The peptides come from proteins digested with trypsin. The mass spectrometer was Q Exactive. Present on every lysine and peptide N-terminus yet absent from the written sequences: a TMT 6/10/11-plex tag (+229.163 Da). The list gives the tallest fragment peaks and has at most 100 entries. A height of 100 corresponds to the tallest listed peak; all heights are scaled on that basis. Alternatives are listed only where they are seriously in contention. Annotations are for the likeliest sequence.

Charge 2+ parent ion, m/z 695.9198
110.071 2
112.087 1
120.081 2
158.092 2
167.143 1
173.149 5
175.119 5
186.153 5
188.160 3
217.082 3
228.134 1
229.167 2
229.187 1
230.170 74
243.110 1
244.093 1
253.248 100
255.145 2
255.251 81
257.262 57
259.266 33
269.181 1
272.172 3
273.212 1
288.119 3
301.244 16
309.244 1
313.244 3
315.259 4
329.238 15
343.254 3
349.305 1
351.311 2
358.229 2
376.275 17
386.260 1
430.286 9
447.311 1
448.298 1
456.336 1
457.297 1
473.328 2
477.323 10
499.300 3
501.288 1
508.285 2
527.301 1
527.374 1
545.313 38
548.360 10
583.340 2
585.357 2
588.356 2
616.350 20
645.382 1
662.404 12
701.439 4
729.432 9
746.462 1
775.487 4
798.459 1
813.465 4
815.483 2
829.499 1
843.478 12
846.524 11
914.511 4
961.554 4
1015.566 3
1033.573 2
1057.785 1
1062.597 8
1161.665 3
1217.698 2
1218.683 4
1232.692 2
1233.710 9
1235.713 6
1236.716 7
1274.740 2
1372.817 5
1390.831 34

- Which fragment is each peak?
  whole tag 230.170, b3 545.313, p 1390.831, b4 616.350, y1 376.275, a1 301.244, b1 329.238, b6 843.478, y4 662.404, y6 846.524, y2 477.323, y3 548.360, b5 729.432, b2 430.286, y8 1062.597, a5 701.439, b7 914.511, y7 961.554, y5 775.487, internal TDA 288.119, b8 1015.566, a4 588.356, a6 815.483, y6-NH3 829.499, y4-NH3 645.382, b3-H2O 527.301

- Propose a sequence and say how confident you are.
  VTDALNATK, 99%

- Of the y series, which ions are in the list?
  y1, y2, y3, y4, y5, y6, y7 and y8.